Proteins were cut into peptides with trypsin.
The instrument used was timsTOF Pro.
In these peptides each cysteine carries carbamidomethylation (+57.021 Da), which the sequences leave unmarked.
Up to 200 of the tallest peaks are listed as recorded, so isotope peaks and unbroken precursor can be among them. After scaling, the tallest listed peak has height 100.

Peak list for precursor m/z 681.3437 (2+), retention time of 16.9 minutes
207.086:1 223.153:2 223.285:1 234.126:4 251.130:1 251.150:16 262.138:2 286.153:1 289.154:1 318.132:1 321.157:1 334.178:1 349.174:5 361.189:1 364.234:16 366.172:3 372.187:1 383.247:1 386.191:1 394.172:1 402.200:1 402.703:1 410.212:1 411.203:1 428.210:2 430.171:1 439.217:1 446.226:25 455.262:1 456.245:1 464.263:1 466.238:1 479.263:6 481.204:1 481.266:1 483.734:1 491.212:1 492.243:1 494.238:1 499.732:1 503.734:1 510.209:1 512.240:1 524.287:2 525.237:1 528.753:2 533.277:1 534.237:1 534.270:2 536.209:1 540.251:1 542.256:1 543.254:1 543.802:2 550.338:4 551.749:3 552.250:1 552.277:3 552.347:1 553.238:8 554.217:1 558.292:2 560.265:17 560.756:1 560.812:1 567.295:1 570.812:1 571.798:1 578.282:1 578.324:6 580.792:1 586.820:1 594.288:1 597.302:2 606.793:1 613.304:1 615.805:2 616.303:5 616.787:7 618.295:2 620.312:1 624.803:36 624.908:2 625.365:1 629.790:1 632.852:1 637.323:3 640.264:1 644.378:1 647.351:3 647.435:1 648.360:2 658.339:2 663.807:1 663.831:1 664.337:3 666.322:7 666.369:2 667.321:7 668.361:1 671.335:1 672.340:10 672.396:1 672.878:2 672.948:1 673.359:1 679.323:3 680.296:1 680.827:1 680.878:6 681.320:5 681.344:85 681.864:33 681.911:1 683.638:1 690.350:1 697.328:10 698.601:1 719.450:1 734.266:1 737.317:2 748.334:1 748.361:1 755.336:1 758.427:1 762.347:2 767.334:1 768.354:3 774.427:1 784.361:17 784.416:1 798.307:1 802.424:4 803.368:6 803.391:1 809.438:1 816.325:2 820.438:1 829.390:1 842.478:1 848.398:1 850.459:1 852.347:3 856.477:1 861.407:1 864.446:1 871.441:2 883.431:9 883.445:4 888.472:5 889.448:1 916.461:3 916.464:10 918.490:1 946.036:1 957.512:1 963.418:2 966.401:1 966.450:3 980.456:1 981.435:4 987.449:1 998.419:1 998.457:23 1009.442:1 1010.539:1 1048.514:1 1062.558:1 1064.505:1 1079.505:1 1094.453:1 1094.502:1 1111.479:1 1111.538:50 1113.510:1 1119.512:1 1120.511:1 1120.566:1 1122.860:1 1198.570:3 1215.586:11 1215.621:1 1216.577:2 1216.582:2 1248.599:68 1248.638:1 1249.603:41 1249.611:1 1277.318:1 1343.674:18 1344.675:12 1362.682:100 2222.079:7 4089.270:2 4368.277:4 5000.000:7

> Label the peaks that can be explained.
223.153 a_2+; 251.150 b_2+; 262.138 y_2+; 349.174 y_3+; 364.234 b_3+; 428.210 y_4-H2O+; 446.226 y_4+; 479.263 b_4+; 491.212 y_9-NH3++; 499.732 y_9++; 542.256 y_5-H2O+; 550.338 a_5+; 560.265 y_5+; 578.324 b_5+; 615.805 y_11-H2O++; 624.803 y_11++; 647.351 b_6-H2O+; 648.360 b_6-H2O+ isotope; 672.340 p-H2O++; 679.323 y_6-H2O+; 681.344 p++; 697.328 y_6+; 767.334 y_7-NH3+; 774.427 a_7+; 784.361 y_7+; 784.416 b_7-H2O+; 802.424 b_7+; 883.431 y_8+; 888.472 a_8+; 916.464 b_8+; 980.456 y_9-H2O+; 981.435 y_9-NH3+; 998.457 y_9+; 1094.502 y_10-NH3+; 1111.538 y_10+; 1215.586 b_11+; 1216.582 b_11+ isotope; 1248.599 y_11+; 1249.603 y_11+ isotope; 1249.611 y_11+ isotope

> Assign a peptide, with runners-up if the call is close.
IHIDVSHNPSDK
Match probability: 0.99
Likely also present: IGYEGVRNPQTK/2 at m/z 681.36, with 334.178 b_3+; 889.448 b_8+; 1215.621 b_11+; 1248.638 y_11+